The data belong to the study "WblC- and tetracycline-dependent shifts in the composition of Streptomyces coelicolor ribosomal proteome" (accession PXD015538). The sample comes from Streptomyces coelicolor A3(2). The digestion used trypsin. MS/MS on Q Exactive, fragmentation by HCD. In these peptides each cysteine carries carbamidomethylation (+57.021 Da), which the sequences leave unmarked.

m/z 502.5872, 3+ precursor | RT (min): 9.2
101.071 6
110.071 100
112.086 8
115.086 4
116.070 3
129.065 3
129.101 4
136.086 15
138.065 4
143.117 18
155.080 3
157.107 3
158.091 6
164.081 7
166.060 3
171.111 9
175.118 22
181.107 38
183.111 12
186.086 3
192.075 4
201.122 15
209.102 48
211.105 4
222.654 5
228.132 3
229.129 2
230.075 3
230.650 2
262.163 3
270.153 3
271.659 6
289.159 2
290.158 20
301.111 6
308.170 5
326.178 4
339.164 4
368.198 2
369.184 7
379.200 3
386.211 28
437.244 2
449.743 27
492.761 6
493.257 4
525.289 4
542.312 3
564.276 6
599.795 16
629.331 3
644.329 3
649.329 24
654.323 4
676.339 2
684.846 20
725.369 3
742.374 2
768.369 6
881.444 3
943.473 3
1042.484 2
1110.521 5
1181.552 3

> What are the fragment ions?
y1 +R = 175.118 | y3 +GG = 289.159 | y4 +P = 386.211 | y5 +R = 542.312 | y5^2 = 271.659 | y8^2 +LNE = 449.743 | y11^2 +GGD = 564.276 | y12^2 +A = 599.795 | y13^2 +V = 649.329 | y14^2 +A = 684.846 | b2 +HA = 209.102 | b3 +V = 308.170 | y1-H2O = 157.107 | y1-NH3 = 158.091 | y4-H2O = 368.198 | y4-NH3 = 369.184 | y5-NH3 = 525.289 | y6-NH3 = 654.323 | y7-NH3 = 768.369 | y8-NH3 = 881.444 | y11-NH3 = 1110.521 | y12-NH3 = 1181.552 | y14-NH3^2 = 676.339 | b3-H2O = 290.158 | a2 = 181.107 | int(AG-CO) = 101.071 | int(AG) = 129.065 | int(AV-CO) = 143.117 | int(PG) = 155.080 | int(AV) = 171.111 | int(AGG) = 186.086 | int(LN) = 228.132 | int(GGD) = 230.075 | int(AGGD) = 301.111 | immonium H = 110.071 | immonium R-NH3 = 112.086

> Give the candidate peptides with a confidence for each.
HAVAGGDLNERPGGR
Probability correct: 99%

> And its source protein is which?
Endonuclease/exonuclease/phosphatase domain-containing protein (SCO2125, Q9S2L9), residues 159 to 173.